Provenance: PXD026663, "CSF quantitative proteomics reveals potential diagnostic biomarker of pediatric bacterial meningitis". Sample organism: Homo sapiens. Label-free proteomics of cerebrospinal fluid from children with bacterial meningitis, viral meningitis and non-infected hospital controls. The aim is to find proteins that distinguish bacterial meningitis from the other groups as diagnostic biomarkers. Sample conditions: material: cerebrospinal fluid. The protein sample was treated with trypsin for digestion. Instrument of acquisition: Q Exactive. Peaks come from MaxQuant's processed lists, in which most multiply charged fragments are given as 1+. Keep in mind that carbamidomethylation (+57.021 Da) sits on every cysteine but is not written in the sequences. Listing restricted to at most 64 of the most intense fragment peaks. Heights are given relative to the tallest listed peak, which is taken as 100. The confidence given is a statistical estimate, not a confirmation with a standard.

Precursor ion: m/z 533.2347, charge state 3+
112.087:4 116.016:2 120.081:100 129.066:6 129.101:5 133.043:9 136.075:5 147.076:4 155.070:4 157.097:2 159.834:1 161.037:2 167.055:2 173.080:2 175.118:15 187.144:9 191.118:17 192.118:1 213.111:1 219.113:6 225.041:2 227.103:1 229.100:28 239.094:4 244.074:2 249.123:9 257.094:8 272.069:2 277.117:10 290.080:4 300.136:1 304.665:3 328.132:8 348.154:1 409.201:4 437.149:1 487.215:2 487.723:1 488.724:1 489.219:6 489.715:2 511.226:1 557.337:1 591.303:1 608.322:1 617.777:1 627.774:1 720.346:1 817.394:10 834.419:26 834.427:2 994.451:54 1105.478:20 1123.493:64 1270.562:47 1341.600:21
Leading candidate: unknown
Precursor neutral mass: 1596.682 Da